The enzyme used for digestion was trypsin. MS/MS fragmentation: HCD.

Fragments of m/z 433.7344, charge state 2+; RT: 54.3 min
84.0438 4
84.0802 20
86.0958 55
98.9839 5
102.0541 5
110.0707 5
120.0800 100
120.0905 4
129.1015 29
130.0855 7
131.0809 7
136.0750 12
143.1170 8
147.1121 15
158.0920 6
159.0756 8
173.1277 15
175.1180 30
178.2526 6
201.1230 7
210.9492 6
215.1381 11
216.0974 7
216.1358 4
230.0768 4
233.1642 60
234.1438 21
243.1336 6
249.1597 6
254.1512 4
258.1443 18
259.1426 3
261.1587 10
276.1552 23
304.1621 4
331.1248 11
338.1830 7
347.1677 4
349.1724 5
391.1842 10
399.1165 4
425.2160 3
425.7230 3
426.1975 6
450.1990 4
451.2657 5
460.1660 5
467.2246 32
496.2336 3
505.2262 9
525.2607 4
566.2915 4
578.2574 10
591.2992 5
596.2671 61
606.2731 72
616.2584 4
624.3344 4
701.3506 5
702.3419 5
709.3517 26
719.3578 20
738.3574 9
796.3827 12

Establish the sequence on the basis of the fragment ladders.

Taking the precursor at m/z 433.7344 with its charge of 2+, we get a neutral mass of 865.454 Da.

y-ion ladder, read starting at the C-terminus, from H2O plus a proton (19.018):
y1 147.1121: +128.0943 = K
y2 234.1438: +87.0317 = S
y3 349.1724: +115.0286 = D
y5 591.2992: +242.1268 = possibly E + L/I, or K + N (order not shown)
y6 738.3574: +147.0582 = F
Last y -> MH+ (whole peptide): 128.10 = K

Partial sequence: KF{242.1268}DSK.

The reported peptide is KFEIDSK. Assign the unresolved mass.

242.1268: EI, 242.127 by calculation
Its calculated mass is 865.455 Da, and the precursor gives 865.454.

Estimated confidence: high
Fragment assignments: [(147.1121, "y1+ +K"), (234.1438, "y2+ +S"), (349.1724, "y3+ +D"), (591.2992, "y5+ +EI"), (738.3574, "y6+ +F"), (129.1015, "y1-H2O+"), (130.0855, "y1-NH3+"), (216.1358, "y2-H2O+"), (259.1426, "b2-NH3+"), (702.3419, "b6-H2O+"), (425.2160, "parent-NH3++"), (505.2262, "FEID internal"), (84.0438, "imm(E-H2O)"), (84.0802, "imm(K-NH3)"), (86.0958, "imm(L/I)"), (102.0541, "imm(E)"), (120.0800, "imm(F)")]